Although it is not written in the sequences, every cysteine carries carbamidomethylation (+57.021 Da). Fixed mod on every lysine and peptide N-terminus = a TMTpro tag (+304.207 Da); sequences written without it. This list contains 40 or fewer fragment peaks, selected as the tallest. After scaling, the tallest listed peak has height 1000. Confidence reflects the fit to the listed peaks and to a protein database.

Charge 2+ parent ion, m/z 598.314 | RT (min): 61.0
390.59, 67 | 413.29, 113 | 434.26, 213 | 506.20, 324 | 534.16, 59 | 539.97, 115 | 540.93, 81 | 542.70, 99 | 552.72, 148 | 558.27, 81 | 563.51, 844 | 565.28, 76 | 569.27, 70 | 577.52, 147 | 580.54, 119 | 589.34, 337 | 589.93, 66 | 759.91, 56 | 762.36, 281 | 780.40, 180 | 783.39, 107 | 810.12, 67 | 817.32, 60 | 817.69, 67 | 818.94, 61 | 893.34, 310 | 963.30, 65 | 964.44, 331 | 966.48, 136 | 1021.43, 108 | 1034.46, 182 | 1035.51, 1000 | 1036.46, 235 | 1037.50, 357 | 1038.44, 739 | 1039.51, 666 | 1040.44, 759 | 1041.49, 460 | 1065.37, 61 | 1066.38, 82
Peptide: ECWLAGR - probable
Mods: only the fixed ones; Chemical formula: C46[13C]7H83N13[15N]2O14S; Calculated mass: 1194.6140 Da; Matched intensity: 19%; Bond coverage: 5 of 6; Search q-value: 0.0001; Precursor neutral mass: 1194.613 Da
Annotation:
  589.34 p-H2O^2
  964.44 b5
  893.34 b4
  762.36 y6 or b3-H2O
  434.26 b1
  780.40 b3
  1021.43 b6

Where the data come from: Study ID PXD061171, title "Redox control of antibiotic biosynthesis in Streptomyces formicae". Sample origin: Streptomyces formicae. Recorded for this sample: material: whole-cell biomass; medium: SFM agar; time: 5 days growth. Protease: trypsin. Instrument: Orbitrap Eclipse (fragmentation by CID). Expect fragment mass errors of up to 0.5 m/z.